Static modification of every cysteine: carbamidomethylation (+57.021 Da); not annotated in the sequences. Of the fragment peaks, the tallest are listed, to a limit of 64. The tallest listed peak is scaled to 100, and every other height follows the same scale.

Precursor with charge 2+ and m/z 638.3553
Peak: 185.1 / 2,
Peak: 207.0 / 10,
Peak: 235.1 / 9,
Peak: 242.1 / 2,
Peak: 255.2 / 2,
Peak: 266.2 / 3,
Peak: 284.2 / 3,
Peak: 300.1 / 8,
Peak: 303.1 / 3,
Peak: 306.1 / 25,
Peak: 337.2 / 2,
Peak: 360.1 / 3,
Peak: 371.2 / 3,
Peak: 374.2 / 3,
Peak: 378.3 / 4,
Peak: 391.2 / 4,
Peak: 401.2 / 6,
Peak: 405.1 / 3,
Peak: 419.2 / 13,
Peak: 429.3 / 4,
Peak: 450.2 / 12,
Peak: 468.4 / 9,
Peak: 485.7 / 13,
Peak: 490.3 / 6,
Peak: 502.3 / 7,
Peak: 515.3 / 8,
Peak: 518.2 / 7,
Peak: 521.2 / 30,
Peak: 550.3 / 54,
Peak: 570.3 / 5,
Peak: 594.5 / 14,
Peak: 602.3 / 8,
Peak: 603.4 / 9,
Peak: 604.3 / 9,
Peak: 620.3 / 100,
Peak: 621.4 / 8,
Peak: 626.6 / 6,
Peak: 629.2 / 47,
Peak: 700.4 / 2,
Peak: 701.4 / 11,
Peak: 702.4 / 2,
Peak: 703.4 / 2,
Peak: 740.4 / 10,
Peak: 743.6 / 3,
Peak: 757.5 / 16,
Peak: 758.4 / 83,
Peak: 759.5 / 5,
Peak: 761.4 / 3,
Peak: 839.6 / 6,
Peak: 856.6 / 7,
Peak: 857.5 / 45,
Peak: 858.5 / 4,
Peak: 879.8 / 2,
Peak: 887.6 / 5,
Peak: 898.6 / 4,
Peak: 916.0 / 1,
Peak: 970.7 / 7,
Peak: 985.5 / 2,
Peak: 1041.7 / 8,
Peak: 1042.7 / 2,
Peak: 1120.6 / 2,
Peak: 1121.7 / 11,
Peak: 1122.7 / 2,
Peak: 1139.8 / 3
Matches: {"SFALVGGEHSK(+8)K(+8)": 0.99}
Molecular formula: C44[13C]12H90N12[15N]4O17
Theoretical neutral mass: 1274.6954 Da
Mass error: +0.5 ppm
Intensity explained: 57%
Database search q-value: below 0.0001
From protein: Catabolite control protein A (ccpA, P67655)
Protein's organism: Staphylococcus aureus
Precursor neutral mass: 1274.696 Da
Order not fixed by the main ion series: S1-F2, G7-E8
Peak annotations: {"y3": 378.3, "y4": 515.3, "y6": 701.4, "y7": 758.4, "y8": 857.5, "y8++": 429.3, "y9": 970.7, "y9++": 485.7, "y10": 1041.7, "y10++": 521.2, "b2": 235.1, "b3": 306.1, "b4": 419.2, "b5": 518.2, "b8": 761.4, "b9": 898.6, "b9++": 450.2, "b10": 985.5, "b11": 1121.7, "y7-H2O": 740.4, "y8-H2O": 839.6, "b4-H2O": 401.2, "a2": 207.0, "a4": 391.2, "a5": 490.3, "precursor-H2O++": 629.2, "y6 isotope": 702.4, "y7 isotope": 759.5, "y8 isotope": 858.5, "y10 isotope": 1042.7, "b11 isotope": 1122.7}

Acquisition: The biological source of the sample is Staphylococcus aureus subsp. aureus str. Newman. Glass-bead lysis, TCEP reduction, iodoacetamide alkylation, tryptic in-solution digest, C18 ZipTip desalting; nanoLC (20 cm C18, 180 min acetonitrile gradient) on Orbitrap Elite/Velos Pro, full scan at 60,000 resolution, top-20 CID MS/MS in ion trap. Experimental condition: strain: Newman; material: cells; medium: chemically defined medium without methionine; treatment: methionine addition after methionine deprivation; dose: 10 mM methionine. The protease here was trypsin. Low-resolution MS/MS; allow 0.5 m/z on fragment masses.